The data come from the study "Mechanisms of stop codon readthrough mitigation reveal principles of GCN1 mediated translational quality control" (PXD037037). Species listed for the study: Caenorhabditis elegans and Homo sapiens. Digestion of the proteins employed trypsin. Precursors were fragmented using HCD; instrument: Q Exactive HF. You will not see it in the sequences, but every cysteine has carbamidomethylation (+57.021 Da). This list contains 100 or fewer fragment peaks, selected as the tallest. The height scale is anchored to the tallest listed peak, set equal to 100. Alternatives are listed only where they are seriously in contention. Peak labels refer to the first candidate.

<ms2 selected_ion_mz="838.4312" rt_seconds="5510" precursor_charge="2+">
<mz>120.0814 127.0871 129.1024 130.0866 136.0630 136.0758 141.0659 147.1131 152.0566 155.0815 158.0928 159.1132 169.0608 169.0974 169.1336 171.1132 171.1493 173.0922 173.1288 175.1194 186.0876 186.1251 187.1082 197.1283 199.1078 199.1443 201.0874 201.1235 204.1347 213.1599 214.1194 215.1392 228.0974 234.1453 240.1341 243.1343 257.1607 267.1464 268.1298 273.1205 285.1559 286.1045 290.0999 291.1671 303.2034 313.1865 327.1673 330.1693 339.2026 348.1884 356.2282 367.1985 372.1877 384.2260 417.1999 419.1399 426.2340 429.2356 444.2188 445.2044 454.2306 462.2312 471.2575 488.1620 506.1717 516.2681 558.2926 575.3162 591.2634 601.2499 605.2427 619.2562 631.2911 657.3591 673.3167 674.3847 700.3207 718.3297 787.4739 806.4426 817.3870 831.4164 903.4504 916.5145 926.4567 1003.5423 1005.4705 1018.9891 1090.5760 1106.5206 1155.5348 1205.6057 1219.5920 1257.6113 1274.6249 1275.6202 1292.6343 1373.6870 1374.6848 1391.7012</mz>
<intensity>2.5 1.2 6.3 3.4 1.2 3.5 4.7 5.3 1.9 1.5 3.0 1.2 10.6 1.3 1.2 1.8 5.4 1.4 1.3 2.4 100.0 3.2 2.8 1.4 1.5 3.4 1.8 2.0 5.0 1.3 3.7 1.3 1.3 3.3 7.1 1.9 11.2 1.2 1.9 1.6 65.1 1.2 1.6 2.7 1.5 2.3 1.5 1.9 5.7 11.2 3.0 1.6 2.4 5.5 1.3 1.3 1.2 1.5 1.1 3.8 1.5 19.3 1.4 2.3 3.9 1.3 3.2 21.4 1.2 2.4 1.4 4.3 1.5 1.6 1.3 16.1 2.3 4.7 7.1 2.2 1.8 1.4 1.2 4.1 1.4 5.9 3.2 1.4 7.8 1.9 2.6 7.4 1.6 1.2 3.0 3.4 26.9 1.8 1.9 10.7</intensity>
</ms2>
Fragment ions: 186.0876 -> b2, 285.1559 -> b3, 1292.6343 -> y13, 575.3162 -> y6, 462.2312 -> y5, 674.3847 -> y7, 348.1884 -> y4, 257.1607 -> a3, 1391.7012 -> y14, 169.0608 -> b2-NH3, 1090.5760 -> y11, 1205.6057 -> y12, 787.4739 -> y8, 129.1024 -> y1-H2O, 1003.5423 -> y10, 384.2260 -> b4, 171.1493 -> VV-CO internal, 147.1131 -> y1, 916.5145 -> y9, 445.2044 -> y5-NH3, 214.1194 -> NV internal, 1275.6202 -> y13-NH3, 199.1443 -> VV internal, 130.0866 -> y1-NH3, 234.1453 -> y2, 558.2926 -> y6-NH3, 186.1251 -> NV-CO internal, 1274.6249 -> y13-H2O, 158.0928 -> a2, 356.2282 -> a4, 187.1082 -> VS internal, 291.1671 -> y3, 313.1865 -> NVV internal, 330.1693 -> SEI internal, 268.1298 -> b3-NH3, 1374.6848 -> y14-NH3, 243.1343 -> EI internal, 1373.6870 -> y14-H2O, 290.0999 -> SDS internal, 367.1985 -> b4-NH3, 657.3591 -> y7-NH3, 429.2356 -> SEIV internal, 454.2306 -> b5-NH3, 471.2575 -> b5, 215.1392 -> EI-CO internal, 419.1399 -> DSSE internal, 169.0974 -> VS-H2O internal, 213.1599 -> IV internal, 417.1999 -> SSEI internal, 673.3167 -> b7, 267.1464 -> b3-H2O, 159.1132 -> VS-CO internal, 444.2188 -> y5-H2O
Peptide: ANVVSDSSEIVLNGGSK, 99%
Molecular formula: C69H118N20O28
Monoisotopic mass: 1674.8424 Da
Cleavages seen: 15 of 16
Protein: V-type proton ATPase 116 kDa subunit a 2 (vha-5, G5EEK9)
Organism: Caenorhabditis elegans
Neutral mass: 1674.848 Da